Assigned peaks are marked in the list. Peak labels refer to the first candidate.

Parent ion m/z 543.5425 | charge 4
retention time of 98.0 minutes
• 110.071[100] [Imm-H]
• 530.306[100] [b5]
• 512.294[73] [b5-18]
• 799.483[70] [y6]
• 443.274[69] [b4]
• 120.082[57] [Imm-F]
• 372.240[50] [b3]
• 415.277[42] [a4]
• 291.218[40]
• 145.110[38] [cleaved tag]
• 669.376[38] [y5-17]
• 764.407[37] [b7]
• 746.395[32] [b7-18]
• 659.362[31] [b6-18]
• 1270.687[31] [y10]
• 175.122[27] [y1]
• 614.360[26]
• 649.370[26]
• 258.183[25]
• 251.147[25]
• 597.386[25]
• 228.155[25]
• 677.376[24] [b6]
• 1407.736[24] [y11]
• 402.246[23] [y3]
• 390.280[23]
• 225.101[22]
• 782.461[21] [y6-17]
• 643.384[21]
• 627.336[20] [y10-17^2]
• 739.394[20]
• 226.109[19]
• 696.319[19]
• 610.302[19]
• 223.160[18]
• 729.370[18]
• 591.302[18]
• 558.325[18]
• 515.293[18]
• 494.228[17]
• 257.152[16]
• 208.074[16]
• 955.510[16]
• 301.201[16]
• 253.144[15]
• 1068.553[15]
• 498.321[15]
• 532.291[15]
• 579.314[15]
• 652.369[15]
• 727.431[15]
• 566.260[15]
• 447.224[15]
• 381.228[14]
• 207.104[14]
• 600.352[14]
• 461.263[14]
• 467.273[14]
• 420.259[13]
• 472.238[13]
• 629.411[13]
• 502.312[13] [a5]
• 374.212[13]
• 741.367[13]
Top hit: [iTRAQ4plex]-IGGASFSHLENDIRQQVR (0.98)
Modified residues: an iTRAQ 4-plex tag on the N-terminus | Elemental formula: C90[13C]3H151N30[15N]O29 | Precursor mass error: +2.0 ppm | Explained intensity: 54% | Bonds covered: 9 of 17 | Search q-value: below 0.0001 | From protein: Glutamate synthase large subunit (DN052_03995, A0A2W1KSB4) | Position in protein: 750-767 | Species: Acidithiobacillus ferrooxidans | Residues whose order the peaks leave open: I1-G3, L9-D12, I13-Q15, Q16-V17

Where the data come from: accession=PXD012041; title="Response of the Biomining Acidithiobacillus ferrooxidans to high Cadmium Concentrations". This one is from Acidithiobacillus ferrooxidans ATCC 53993. The study asks how the biomining acidophile Acidithiobacillus ferrooxidans ATCC 53993 copes with high cadmium concentrations. Cells grown without cadmium, cells adapted to 100 mM CdSO4 and cells given a 60 min shock in 75 mM CdSO4 were compared by iTRAQ 4-plex quantitative proteomics. The three labelled samples were pooled into one mix, which was injected three times as technical replicates. Cells washed, sonicated; proteins precipitated, reduced (TCEP), alkylated (MMTS), trypsin-digested, iTRAQ 4-plex labelled (114 control, 115 adapted 100 mM CdSO4, 116 75 mM CdSO4 shock), pooled; nanoLC C18 250 min gradient, TripleTOF 5600 IDA. The sample: strain: ATCC 53993; material: cells; itraq mix: control (114), adapted to 100 mM CdSO4 (115), 60 min shock in 75 mM CdSO4 (116). The protein sample was treated with trypsin for digestion. What were the spectra measured on? TripleTOF 5600.